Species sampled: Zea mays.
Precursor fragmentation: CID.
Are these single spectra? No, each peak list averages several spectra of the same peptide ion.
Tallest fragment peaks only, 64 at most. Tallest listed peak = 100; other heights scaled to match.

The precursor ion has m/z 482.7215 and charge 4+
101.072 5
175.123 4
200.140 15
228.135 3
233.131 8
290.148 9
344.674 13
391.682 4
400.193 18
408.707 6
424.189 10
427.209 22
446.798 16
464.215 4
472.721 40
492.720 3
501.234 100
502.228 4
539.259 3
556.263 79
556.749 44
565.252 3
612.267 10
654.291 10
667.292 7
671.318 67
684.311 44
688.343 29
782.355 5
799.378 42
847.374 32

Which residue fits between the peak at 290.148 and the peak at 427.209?
It works out to 137.061, which fits histidine (H) (residue mass 137.059).

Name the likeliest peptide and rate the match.
1) NLRGDDQQGPYQEHDR - 99%

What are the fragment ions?
Q immonium 101.072, y1 175.123, a2 200.140, b2 228.135, y2 290.148, b7-NH3++ 391.682, b7++ 400.193, y6++ 424.189, y3 427.209, b8++ 464.215, y7++ 472.721, b9++ 492.720, y8++ 501.234, b5-NH3 539.259, y4 556.263, y9-NH3++ 556.749, y9++ 565.252, b6-NH3 654.291, y5-NH3 667.292, b6 671.318, y5 684.311, b7-NH3 782.355, b7 799.378, y6 847.374

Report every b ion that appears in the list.
b2, b6, b7, b8 and b9.

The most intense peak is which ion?
The ion y8++ gives the peak at m/z 501.234; it corresponds to the last 8 residues (GPYQEHDR), charge 2+.

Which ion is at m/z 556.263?
At m/z 556.263 the ion is y4, which denotes the last 4 residues (EHDR), charge 1+.

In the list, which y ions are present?
y1, y2, y3, y4, y5, y6, y7, y8 and y9.